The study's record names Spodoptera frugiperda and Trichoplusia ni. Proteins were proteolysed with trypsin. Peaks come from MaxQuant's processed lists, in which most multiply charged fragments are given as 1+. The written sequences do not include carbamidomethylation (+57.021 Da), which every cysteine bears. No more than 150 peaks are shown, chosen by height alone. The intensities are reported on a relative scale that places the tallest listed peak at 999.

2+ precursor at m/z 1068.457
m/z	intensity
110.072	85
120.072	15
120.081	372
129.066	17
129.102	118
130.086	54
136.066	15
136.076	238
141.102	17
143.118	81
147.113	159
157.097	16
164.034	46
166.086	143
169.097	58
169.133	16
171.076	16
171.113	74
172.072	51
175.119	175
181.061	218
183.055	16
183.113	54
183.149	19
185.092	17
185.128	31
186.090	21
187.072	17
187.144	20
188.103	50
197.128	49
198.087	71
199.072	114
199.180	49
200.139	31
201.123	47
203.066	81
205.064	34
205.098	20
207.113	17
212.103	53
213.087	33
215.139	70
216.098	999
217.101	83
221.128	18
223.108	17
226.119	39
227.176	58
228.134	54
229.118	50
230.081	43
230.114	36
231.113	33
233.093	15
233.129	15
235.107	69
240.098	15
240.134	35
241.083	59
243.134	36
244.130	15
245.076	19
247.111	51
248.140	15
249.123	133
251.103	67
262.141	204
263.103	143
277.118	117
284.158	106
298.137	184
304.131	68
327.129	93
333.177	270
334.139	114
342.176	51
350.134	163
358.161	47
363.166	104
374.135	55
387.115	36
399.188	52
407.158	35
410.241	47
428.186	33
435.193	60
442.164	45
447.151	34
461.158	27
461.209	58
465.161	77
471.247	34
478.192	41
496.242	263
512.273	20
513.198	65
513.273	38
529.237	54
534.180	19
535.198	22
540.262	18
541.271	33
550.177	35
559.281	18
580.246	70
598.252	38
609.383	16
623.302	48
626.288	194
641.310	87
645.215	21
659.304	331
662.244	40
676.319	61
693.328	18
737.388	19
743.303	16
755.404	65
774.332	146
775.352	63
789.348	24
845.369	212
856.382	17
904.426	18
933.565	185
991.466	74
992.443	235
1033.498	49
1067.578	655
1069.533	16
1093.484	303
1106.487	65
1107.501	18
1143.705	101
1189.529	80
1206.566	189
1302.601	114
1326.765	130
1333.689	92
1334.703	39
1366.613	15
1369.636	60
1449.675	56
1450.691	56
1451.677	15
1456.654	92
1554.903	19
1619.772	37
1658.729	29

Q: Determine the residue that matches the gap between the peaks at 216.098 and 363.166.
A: The interval measures 147.068 and matches phenylalanine (F), residue mass 147.068.

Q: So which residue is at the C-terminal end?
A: Lysine, K.

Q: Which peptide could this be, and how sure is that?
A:
1) SQFDSDSYLTFADYYADK (confidence 99%)

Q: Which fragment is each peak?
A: 147.113 y1 | 262.141 y2 | 333.177 y3 | 496.242 y4 | 659.304 y5 | 774.332 y6 | 845.369 y7 | 992.443 y8 | 1093.484 y9 | 1206.566 y10 | 1369.636 y11 | 1456.654 y12 | 1658.729 y14 | 216.098 b2 | 363.166 b3 | 478.192 b4 | 129.102 y1-H2O | 130.086 y1-NH3 | 244.130 y2-H2O | 676.319 y11-H2O^2 | 198.087 b2-H2O | 199.072 b2-NH3 | 662.244 b6-H2O | 188.103 a2 | 187.072 AD internal | 187.144 LT-CO internal | 197.128 LT-H2O internal | 203.066 DS internal | 207.113 YA-CO internal | 215.139 LT internal | 221.128 TF-CO internal | 223.108 SY-CO internal | 231.113 TF-H2O internal | 233.093 SY-H2O internal | 235.107 YA internal | 249.123 TF internal | 251.103 SY internal | 263.103 FD internal | 327.129 YY internal | 334.139 FAD internal | 350.134 FDS internal | 435.193 TFAD internal | 442.164 DYY internal | 465.161 FDSD internal | 513.198 ADYY internal | 120.081 Imm-F | 136.076 Imm-Y | 217.101 b2 13C